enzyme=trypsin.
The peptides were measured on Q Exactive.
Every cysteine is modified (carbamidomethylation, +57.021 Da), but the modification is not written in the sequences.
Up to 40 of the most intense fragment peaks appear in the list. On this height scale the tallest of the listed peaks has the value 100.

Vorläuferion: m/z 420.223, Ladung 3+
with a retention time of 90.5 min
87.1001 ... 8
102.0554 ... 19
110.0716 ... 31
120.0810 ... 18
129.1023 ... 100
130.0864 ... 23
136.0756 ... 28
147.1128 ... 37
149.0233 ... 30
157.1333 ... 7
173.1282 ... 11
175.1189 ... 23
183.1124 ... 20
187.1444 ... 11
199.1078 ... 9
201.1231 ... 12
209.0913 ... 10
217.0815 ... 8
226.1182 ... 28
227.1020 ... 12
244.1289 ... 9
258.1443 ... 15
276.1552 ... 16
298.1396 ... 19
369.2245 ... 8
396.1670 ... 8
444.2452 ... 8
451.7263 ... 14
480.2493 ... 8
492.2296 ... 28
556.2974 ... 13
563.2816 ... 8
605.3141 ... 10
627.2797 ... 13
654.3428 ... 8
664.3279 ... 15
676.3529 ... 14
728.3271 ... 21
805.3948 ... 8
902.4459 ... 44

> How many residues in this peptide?
Residues: 11.

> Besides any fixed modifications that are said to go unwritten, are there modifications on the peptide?
No, there is none to report.

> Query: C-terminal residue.
Lysine (K).

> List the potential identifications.
IDKPEAISEEK (0.99)

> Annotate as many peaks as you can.
102.0554 (immonium E), 129.1023 (y1-H2O), 130.0864 (y1-NH3), 147.1128 (y1), 201.1231 (a2), 258.1443 (y2-H2O), 276.1552 (y2), 298.1396 (PEA internal), 451.7263 (y8++), 492.2296 (y4), 605.3141 (y5), 654.3428 (b6), 676.3529 (y6), 805.3948 (y7), 902.4459 (y8)

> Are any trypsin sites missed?
Missed cleavages: none.

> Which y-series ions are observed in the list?
y1, y2, y4, y5, y6, y7 and y8.

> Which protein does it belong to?
small monomeric GTPase (sar1b, Q6PBX2), residues 136 to 146.

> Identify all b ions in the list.
b6.